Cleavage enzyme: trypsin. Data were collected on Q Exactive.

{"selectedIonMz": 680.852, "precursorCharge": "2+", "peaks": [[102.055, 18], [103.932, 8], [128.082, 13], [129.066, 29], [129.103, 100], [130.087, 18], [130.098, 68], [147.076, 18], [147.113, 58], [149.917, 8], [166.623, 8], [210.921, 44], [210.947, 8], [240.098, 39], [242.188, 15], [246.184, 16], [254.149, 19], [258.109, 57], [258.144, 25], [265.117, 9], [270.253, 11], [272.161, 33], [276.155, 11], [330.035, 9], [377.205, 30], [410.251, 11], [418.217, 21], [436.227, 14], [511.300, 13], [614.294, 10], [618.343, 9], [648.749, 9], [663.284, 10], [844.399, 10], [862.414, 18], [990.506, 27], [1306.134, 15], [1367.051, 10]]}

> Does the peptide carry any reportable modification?
No, nothing to report.

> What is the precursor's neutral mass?
The expression (m/z − 1.00728) × 2 evaluates to 1359.689 Da.

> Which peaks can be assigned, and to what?
mz,ion
147.11,y1
276.16,y2
377.21,y3
618.34,y6
862.41,y8
990.51,y9
258.11,b2
129.10,y1-H2O
130.09,y1-NH3
258.14,y2-H2O
844.40,y8-H2O
240.10,b2-H2O
102.06,a1
254.15,int GLT-H2O
272.16,int GLT

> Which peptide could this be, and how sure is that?
- EQIKEDAGLTEK 99%

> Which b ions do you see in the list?
b2.

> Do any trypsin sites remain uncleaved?
The missed-cleavage count is 1, with no cut after K4.

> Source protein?
Uncharacterized protein YyaL (yyaL, P37512), residues 377 to 388.

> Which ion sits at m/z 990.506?
m/z 990.506 is identified as y9, representing the last 9 residues (KEDAGLTEK), charge 1+.